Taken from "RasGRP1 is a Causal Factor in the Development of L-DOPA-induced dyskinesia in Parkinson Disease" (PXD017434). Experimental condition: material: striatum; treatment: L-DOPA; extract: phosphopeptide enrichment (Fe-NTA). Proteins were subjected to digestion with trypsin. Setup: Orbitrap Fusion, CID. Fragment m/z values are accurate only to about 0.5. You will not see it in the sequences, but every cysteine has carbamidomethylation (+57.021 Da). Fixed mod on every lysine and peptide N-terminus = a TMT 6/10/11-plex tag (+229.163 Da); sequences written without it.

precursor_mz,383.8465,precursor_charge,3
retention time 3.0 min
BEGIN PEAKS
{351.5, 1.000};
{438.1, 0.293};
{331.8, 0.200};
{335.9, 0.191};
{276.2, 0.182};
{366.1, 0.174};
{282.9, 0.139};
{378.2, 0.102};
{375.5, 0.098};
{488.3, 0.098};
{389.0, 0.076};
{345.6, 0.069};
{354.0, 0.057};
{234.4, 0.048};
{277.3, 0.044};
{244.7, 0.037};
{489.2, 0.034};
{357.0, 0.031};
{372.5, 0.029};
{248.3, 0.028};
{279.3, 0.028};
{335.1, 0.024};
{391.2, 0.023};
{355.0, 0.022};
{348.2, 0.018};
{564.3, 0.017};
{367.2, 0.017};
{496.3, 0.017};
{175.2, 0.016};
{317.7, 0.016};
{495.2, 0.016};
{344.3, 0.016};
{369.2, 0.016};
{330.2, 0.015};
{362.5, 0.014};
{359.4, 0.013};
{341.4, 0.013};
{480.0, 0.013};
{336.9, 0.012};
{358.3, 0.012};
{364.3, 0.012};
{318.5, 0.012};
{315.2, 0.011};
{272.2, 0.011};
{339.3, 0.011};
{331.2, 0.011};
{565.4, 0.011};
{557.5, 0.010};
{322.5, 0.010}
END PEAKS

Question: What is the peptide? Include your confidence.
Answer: QHS[Phospho]PDTR (prob. 99%)

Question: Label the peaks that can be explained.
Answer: y2 at 276.2, y3 at 391.2, y4++ at 244.7, b2++ at 248.3, b5++ at 438.1, y5-H3PO4++ at 279.3, b3-H3PO4++ at 282.9, b5-H3PO4++ at 389.0, y4 or b6++ at 488.3, precursor-H3PO4+++ at 351.5, precursor-H2O+++ at 378.2

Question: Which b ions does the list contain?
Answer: b2 and b5.